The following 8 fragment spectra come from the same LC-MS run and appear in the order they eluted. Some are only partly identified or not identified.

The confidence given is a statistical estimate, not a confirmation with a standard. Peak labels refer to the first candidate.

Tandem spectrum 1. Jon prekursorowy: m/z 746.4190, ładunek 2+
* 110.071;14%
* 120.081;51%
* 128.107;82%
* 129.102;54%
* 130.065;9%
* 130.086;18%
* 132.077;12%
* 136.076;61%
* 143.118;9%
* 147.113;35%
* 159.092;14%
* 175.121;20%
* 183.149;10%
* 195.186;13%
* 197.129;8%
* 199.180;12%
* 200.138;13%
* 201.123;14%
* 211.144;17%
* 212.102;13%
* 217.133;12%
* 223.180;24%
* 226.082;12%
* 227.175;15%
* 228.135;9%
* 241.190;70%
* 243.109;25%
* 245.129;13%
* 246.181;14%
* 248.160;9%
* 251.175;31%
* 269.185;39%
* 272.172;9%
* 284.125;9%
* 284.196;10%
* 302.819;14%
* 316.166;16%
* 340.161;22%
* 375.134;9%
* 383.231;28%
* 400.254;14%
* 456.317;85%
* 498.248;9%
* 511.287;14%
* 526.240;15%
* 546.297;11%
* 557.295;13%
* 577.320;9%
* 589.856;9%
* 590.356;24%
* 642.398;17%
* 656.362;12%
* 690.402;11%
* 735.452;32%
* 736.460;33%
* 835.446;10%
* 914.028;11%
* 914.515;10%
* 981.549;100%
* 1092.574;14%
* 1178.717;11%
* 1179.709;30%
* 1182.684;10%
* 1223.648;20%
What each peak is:
* 147.11 = y1 +K
* 246.18 = y2 +V
* 456.32 = y4 +PL
* 642.40 = y5 +W
* 981.55 = y8 +PNQ
* 1223.65 = y10 +NQ
* 269.19 = b2 +(+42.01)-LL
* 383.23 = b3 +N
* 511.29 = b4 +Q
* 129.10 = y1-H2O
* 130.09 = y1-NH3
* 1092.57 = y9-NH3
* 251.18 = b2-H2O
* 128.11 = a1
* 241.19 = a2
* 183.15 = int. PL-CO
* 200.14 = int. LN-CO
* 211.14 = int. PL
* 212.10 = int. PN
* 228.14 = int. LN
* 243.11 = int. NQ
* 340.16 = int. NQP
* 526.24 = int. PNQW
* 159.09 = Imm-W
First choice: (+42.01)-LLNQPNQWPLVK
Chance of being right: 0.85
Also possible: none

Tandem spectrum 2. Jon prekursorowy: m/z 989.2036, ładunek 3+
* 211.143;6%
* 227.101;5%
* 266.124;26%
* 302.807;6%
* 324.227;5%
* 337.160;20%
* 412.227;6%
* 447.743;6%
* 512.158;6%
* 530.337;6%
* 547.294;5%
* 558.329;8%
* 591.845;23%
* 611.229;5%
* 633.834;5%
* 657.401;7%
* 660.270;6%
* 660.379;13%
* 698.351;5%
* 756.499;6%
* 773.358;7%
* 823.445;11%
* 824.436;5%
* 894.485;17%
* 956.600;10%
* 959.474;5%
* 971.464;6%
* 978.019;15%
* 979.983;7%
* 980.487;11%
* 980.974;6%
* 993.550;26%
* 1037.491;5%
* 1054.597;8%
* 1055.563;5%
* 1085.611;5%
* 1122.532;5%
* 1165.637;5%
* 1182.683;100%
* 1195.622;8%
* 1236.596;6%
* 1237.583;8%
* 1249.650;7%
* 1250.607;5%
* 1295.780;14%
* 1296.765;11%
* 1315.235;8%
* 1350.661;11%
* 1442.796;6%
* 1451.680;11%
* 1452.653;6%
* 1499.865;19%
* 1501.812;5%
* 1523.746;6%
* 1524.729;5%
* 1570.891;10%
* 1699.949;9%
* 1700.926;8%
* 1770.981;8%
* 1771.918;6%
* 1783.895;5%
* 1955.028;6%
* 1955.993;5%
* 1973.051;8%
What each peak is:
* 530.34 = y4
* 756.50 = y6 +LL
* 956.60 = y8 +AE
* 1085.61 = y9 +E
* 1182.68 = y10 +P
* 591.85 = y10 2+
* 1295.78 = y11 +L
* 1499.87 = y13 +GF
* 1570.89 = y14 +A
* 1699.95 = y15 +E
* 1770.98 = y16 +A
* 1973.05 = y17 +W(+15.99)
* 1315.24 = y23 2+
* 266.12 = b3 +GHA
* 337.16 = b4 +A
* 547.29 = b6 +PI
* 660.38 = b7 +L
* 823.45 = b8 +Y
* 412.23 = b8 2+
* 894.49 = b9 +A
* 447.74 = b9 2+
* 993.55 = b10 +V
* 1195.62 = b11 +W(+15.99)
* 633.83 = b12 2+ +A
* 698.35 = b13 2+ +E
* 1523.75 = b15 +AG
* 1783.90 = b17 +FL
* 1165.64 = y10-NH3
* 1955.03 = y17-H2O
* 1955.99 = y17-NH3
* 978.02 = y17-H2O 2+
* 211.14 = int. PI
* 227.10 = int. PE
* 324.23 = int. PIL
* 558.33 = int. PILYA
First choice: GHAAPILYAVW(+15.99)AEAGFLPEAELLNLRK
Chance of being right: 0.90
Also possible: none

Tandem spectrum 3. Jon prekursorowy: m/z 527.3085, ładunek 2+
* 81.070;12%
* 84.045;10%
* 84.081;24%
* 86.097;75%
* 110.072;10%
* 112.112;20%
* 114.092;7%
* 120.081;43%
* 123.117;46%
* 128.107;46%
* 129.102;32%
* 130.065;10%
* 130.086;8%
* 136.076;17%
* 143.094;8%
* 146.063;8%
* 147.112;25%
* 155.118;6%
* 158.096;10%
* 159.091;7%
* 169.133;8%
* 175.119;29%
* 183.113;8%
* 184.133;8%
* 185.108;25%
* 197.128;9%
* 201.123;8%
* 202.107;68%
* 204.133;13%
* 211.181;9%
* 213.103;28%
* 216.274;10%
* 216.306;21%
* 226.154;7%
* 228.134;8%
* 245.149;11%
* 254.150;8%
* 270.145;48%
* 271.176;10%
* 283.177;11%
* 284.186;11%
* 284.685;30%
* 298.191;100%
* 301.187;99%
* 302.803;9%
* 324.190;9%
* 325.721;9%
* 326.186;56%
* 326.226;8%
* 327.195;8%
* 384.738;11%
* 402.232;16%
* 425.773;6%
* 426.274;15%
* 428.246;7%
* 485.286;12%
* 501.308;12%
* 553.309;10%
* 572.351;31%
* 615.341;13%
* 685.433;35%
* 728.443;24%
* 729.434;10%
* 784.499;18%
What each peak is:
* 147.11 = y1 +K
* 204.13 = y2 +G
* 301.19 = y3 +P
* 402.23 = y4 +T
* 501.31 = y5 +V
* 615.34 = y6 +N
* 728.44 = y7 +L
* 326.19 = b2 +(+26.02)-LW
* 553.31 = b4 +LN
* 129.10 = y1-H2O
* 130.09 = y1-NH3
* 283.18 = y3-H2O
* 112.11 = a1
* 298.19 = a2
* 428.25 = int. LNVT
* 84.08 = Imm-K-NH3
* 86.10 = Imm-L/I
* 159.09 = Imm-W
First choice: (+26.02)-LWLNVTPGK
Chance of being right: 0.90
Also possible: none

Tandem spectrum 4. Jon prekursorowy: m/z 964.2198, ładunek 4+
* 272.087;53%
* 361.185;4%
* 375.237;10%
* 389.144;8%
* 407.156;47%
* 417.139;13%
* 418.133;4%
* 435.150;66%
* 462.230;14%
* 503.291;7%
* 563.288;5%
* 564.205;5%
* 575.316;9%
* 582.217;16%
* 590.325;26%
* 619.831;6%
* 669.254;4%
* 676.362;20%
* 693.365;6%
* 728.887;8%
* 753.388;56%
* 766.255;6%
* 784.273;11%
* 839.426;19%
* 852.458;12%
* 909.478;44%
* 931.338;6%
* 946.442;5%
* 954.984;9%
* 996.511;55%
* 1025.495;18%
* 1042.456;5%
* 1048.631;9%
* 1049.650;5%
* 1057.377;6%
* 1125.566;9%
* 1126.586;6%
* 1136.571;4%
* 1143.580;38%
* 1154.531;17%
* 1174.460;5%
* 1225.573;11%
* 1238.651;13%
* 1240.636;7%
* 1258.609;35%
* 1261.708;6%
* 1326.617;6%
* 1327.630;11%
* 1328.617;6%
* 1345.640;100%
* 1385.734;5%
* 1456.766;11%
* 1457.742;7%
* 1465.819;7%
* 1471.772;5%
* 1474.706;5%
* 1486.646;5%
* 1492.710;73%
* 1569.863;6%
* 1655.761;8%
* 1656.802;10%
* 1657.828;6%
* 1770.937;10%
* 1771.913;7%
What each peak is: nothing assigned
First choice: unidentified

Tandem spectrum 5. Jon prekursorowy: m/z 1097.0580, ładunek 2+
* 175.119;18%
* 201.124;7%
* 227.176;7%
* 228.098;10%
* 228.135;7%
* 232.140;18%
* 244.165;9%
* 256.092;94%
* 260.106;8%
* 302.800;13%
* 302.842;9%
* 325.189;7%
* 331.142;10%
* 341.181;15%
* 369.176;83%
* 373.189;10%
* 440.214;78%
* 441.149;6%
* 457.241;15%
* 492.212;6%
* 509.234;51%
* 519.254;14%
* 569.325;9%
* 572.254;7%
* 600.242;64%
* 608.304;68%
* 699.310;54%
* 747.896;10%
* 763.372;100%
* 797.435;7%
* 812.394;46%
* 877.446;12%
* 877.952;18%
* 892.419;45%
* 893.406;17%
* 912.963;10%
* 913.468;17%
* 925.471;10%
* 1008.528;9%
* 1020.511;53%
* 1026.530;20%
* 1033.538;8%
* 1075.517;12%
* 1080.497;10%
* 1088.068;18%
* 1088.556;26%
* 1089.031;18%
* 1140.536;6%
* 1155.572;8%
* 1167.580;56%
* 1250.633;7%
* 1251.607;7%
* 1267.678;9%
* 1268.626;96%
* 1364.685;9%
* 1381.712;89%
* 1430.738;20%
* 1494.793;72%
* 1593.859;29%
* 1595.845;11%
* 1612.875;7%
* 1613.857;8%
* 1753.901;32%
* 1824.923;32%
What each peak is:
* 175.12 = y1 +R
* 232.14 = y2 +G
* 519.25 = y5 +GTE
* 763.37 = y7 +PF
* 892.42 = y8 +E
* 1020.51 = y9 +K
* 1167.58 = y10 +F
* 1268.63 = y11 +T
* 1381.71 = y12 +L
* 1494.79 = y13 +I
* 747.90 = y13 2+
* 1593.86 = y14 +V
* 797.44 = y14 2+
* 1753.90 = y15 +C(+57.02)
* 877.45 = y15 2+
* 1824.92 = y16 +A
* 912.96 = y16 2+
* 256.09 = b2 +(+26.02)-DN
* 369.18 = b3 +I
* 440.21 = b4 +A
* 600.24 = b5 +C(+57.02)
* 699.31 = b6 +V
* 812.39 = b7 +I
* 925.47 = b8 +L
* 1026.53 = b9 +T
* 1430.74 = b12 +FKE
* 1250.63 = y11-H2O
* 1251.61 = y11-NH3
* 1364.69 = y12-NH3
* 1008.53 = b9-H2O
* 1155.57 = b10-H2O
* 228.10 = a2
* 341.18 = a3
* 1088.56 = parent-NH3 2+
* 227.18 = int. IL
* 228.14 = int. NI
* 260.11 = int. C(+57.02)V
* 331.14 = int. AC(+57.02)V
* 373.19 = int. C(+57.02)VI
* 877.95 = y15 2+ 13C
* 913.47 = y16 2+ 13C
First choice: (+26.02)-DNIAC(+57.02)VILTFKEPFGTEGR
Chance of being right: 0.85
Also possible: none

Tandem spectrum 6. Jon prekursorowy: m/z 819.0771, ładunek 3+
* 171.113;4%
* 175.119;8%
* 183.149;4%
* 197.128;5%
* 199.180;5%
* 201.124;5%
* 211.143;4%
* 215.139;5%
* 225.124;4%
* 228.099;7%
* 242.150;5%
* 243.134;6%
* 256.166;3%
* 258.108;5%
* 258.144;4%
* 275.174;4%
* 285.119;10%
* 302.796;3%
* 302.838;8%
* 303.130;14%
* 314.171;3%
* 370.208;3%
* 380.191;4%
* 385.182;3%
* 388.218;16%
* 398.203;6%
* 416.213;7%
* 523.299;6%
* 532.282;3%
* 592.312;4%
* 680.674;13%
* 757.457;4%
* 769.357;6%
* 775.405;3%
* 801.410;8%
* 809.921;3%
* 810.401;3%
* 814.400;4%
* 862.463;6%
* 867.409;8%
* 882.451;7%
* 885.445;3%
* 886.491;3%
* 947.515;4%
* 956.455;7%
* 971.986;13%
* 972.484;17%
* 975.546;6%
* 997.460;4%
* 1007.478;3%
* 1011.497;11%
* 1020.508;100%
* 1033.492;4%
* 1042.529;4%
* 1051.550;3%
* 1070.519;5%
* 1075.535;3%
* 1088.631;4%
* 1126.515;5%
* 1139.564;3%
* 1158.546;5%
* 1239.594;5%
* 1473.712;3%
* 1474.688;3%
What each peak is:
* 523.30 = y4
* 769.36 = y6 +MD
* 385.18 = y6 2+
* 882.45 = y7 +L
* 997.46 = y8 +D
* 1126.52 = y9 +E
* 1239.59 = y10 +L
* 1473.71 = y12 +SF
* 971.99 = y17 2+
* 1020.51 = y18 2+ +P
* 303.13 = b4
* 416.21 = b5 +L
* 814.40 = y14-H2O 2+
* 1011.50 = y18-H2O 2+
* 228.10 = b3-H2O
* 285.12 = b4-H2O
* 398.20 = b5-H2O
* 592.31 = b7-H2O
* 1051.55 = b12-H2O
* 388.22 = a5
* 171.11 = int. GL
* 183.15 = int. LP-CO
* 201.12 = int. LS
* 211.14 = int. LP
* 215.14 = int. LE-CO
* 225.12 = int. LE-H2O
* 242.15 = int. AGL
* 243.13 = int. LE
* 972.48 = y17 2+ 13C
First choice: SSAGLPPLSATSFLEDLMDRYGK
Chance of being right: 0.90
Also possible: none

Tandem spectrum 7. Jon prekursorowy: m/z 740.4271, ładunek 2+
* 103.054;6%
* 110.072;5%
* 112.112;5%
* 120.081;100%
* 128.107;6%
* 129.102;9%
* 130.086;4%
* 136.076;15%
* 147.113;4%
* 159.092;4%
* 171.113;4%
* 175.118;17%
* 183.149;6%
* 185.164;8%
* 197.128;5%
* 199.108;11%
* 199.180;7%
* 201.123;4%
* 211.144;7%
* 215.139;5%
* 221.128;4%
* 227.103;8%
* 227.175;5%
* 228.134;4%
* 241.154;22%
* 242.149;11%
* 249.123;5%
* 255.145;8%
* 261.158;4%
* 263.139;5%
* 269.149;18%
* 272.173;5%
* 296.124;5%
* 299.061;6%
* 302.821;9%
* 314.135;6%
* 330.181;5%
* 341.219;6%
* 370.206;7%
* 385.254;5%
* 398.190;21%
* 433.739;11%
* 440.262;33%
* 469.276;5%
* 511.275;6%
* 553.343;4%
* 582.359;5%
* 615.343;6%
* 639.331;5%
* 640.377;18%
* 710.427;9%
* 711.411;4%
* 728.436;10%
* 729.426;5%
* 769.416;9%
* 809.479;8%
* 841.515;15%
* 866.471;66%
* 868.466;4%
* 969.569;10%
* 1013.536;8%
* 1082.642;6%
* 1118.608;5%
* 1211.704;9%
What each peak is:
* 175.12 = y1 +R
* 385.25 = y3 +PI
* 615.34 = y5 +TE
* 728.44 = y6 +L
* 841.52 = y7 +I
* 969.57 = y8 +Q
* 1082.64 = y9 +L
* 1211.70 = y10 +E
* 269.15 = b2 +(+26.02)-EL
* 398.19 = b3 +E
* 511.28 = b4 +L
* 639.33 = b5 +Q
* 241.15 = a2
First choice: (+26.02)-ELELQILTEPIR
Chance of being right: 0.90
Also possible: none

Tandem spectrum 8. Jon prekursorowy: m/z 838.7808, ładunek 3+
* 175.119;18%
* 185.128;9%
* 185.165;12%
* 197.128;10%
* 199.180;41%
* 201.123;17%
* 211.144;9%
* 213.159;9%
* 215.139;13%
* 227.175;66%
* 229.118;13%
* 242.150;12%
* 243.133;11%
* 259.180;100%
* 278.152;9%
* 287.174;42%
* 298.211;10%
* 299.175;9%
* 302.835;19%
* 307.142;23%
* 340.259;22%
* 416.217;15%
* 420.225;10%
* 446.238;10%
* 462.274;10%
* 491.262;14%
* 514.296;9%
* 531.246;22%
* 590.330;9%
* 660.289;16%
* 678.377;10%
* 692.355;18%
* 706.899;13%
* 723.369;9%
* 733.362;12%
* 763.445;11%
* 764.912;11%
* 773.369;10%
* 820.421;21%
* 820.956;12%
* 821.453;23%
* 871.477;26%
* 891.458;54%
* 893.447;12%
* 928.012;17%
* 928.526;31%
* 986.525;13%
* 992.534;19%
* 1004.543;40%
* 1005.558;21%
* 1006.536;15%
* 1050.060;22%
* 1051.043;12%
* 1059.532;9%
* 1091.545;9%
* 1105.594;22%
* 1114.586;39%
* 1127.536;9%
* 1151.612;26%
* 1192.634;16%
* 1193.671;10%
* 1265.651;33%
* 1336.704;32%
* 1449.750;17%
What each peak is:
* 307.14 = y2 +C(+57.02)K
* 420.23 = y3 +L
* 491.26 = y4 +A
* 590.33 = y5 +V
* 928.53 = y8 +PQL
* 706.90 = y12 2+
* 820.96 = y14 2+ +LD
* 871.48 = y15 2+ +T
* 928.01 = y16 2+ +L
* 992.53 = y17 2+ +E
* 1050.06 = y18 2+ +D
* 1114.59 = y19 2+ +E
* 287.17 = b2 +(+26.02)-LF
* 416.22 = b3 +E
* 531.25 = b4 +D
* 660.29 = b5 +E
* 773.37 = b6 +L
* 259.18 = a2
* 821.45 = y14 2+ 13C
First choice: (+26.02)-LFEDELTLDNLTRPQLVALC(+57.02)K
Chance of being right: 0.80
Also possible: none

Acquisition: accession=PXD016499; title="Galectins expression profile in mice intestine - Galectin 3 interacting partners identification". Organism(s): Mus musculus. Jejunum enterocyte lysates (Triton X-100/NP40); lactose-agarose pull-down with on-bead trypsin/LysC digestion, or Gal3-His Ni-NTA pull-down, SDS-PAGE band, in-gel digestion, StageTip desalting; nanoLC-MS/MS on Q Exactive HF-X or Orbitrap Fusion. Sample details: strain: C57BL/6; material: jejunum enterocytes. enzyme=trypsin. Fragmentation by HCD.